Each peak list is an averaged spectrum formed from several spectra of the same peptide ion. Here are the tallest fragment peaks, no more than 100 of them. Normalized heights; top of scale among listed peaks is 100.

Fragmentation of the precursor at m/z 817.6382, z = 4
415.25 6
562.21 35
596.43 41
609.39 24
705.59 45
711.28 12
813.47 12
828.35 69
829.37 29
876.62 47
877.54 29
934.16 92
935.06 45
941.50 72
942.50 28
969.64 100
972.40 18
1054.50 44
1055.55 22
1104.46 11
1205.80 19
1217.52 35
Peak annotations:
562.21	y5
828.35	y7 +HE
941.50	y8 +L
1054.50	y9 +L
596.43	y10++ +H
705.59	y12++ +AF
876.62	y15++ +IND
934.16	y16++ +D
969.64	y17++ +A
1205.80	y21++
972.40	b8
1217.52	b10 +MN
609.39	b10++
813.47	precursor-H2O++++
829.37	y7 13C
942.50	y8 13C
1055.55	y9 13C
Interpretation: VDEYITHNMNLADINDAFHLLHEGGC[Carbamidomethyl]LR, 90%
Mods: carbamidomethylation on C26
Share of listed intensity explained: 88%
Bonds covered: 12 of 27
Source protein: Alcohol dehydrogenase class-3 (FDH, P93629)
Residues the ladder does not order: V1-H7, M9-N10, I14-D16, A17-F18, H22-E23, G24-R28

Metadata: Material from Zea mays was analysed. MS/MS fragmentation: HCD. Fragments were measured at unit resolution, so match them within 0.5 m/z.